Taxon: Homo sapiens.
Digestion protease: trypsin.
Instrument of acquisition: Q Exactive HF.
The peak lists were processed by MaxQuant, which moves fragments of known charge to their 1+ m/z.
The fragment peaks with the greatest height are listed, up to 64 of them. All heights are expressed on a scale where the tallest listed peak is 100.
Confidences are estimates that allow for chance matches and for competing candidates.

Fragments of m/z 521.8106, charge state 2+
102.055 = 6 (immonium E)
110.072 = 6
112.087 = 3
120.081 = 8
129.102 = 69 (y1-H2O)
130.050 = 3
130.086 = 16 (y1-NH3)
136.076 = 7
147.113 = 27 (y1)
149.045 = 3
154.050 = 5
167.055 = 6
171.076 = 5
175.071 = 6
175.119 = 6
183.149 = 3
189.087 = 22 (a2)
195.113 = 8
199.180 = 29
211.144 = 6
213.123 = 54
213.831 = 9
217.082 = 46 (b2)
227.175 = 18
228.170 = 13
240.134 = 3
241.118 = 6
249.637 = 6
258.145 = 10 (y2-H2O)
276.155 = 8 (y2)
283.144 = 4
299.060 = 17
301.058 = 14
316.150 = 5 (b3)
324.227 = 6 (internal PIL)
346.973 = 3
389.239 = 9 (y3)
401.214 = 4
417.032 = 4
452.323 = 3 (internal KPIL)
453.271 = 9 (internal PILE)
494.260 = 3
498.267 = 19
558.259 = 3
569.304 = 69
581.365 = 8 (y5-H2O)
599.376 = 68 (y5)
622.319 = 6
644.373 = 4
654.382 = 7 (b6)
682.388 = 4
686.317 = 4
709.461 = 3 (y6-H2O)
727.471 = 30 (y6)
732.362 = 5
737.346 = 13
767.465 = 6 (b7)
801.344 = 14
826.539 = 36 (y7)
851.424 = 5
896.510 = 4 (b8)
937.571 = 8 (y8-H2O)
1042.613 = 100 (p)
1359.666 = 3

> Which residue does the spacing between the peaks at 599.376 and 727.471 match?
A difference of 128.095 is observed; it matches lysine (K), residue mass 128.095.

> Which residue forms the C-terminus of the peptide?
It is lysine (K).

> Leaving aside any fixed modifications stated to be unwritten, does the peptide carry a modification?
The answer is no.

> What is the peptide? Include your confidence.
SEVKPILEK
Chance of being right: 99%

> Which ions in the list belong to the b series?
b2, b3, b6, b7 and b8.